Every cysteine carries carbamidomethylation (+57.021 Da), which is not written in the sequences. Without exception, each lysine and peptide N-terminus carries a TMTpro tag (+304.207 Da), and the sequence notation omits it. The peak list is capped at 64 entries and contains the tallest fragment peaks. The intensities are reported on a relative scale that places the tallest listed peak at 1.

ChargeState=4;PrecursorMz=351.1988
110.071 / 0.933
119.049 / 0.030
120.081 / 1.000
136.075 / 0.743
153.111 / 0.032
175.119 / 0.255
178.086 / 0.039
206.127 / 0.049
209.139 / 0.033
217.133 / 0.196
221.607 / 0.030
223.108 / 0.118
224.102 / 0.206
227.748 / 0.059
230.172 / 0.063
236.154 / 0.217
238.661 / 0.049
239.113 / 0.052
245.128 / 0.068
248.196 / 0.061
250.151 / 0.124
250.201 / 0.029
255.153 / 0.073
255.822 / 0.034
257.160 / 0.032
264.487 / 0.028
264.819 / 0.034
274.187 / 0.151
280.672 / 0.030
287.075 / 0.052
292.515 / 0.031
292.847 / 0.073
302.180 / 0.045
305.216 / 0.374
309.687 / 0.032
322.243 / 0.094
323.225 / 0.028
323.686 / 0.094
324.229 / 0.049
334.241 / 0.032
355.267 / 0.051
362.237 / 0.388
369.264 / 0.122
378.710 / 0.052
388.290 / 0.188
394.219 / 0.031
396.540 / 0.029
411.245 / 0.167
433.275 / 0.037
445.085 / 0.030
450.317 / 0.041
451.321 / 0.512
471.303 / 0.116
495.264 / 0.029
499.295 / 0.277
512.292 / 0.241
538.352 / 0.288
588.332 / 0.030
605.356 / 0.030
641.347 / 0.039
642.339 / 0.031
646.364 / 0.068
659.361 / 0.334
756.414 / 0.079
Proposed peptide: GHFPFTHVR (0.99)
Modified residues: only the fixed ones
Formula: C60[13C]7H97N17[15N]2O14
Matched intensity: 59%
Protein match: Adapter molecule crk (CRK, P46108)
Residues: 284-292
Measured neutral mass: 1400.766 Da
Order not fixed by the main ion series: none
Ions assigned:
- immonium F, 120.081
- immonium H, 110.071
- b1, 362.237
- cleaved tag, 305.216
- y5, 659.361
- b2, 499.295
- y1, 175.119
- y4, 512.292
- FP-CO internal, 217.133
- y3, 411.245
- y2, 274.187
- b2++, 250.151
- a2, 471.303
- b3++, 323.686
- y6, 756.414
- FP internal, 245.128
- b3, 646.364
- y6++, 378.710
- TH internal, 239.113
- y3++, 206.127
- y5-H2O, 641.347
- a1, 334.241
- y2-NH3, 257.160
- y3-NH3, 394.219
- y5-NH3, 642.339
- y4-NH3, 495.264

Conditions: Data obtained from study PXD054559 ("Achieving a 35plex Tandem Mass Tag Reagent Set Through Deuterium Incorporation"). The sample analysed here came from Homo sapiens. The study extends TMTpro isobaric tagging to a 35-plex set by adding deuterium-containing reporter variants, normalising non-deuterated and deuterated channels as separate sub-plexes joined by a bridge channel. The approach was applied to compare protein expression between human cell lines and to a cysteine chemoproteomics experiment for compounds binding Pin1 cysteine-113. Recorded for this sample: material: cells. Digestion: trypsin. Spectra were acquired by HCD fragmentation.